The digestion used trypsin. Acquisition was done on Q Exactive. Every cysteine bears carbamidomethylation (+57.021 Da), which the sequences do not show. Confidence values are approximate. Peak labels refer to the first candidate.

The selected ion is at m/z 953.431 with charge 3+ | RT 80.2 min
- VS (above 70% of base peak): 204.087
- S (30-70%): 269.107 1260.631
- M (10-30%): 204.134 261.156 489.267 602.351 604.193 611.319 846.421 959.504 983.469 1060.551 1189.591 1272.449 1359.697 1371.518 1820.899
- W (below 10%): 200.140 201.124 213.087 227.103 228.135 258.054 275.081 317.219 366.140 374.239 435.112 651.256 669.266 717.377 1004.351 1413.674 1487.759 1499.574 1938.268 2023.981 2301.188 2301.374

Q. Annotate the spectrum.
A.
m/z 200.140: internal VQ-28
m/z 213.087: internal PD
m/z 227.103: internal PE
m/z 228.135: internal VQ
m/z 261.156: y2
m/z 269.107: b2
m/z 374.239: y3
m/z 489.267: y4
m/z 602.351: y5
m/z 604.193: internal PDM(+15.99)ED
m/z 651.256: b6-18
m/z 669.266: b6
m/z 717.377: y6
m/z 846.421: y7
m/z 959.504: y8
m/z 1060.551: y9
m/z 1189.591: y10
m/z 1260.631: y11
m/z 1272.449: b11
m/z 1359.697: y12
m/z 1371.518: b12
m/z 1487.759: y13
m/z 1499.574: b13

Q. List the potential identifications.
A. MHPESSPDM(+15.99)EDVQVAETIEDIDLNK
Match probability: 85%
Alternatives: MHPESSP(+15.99)DMEDVQVAETIEDIDLNK (10%)
The peaks do not settle the modification site.

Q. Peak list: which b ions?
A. b2, b6, b11, b12 and b13.

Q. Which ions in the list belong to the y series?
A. y2, y3, y4, y5, y6, y7, y8, y9, y10, y11, y12 and y13.

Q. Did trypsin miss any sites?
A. Zero missed sites.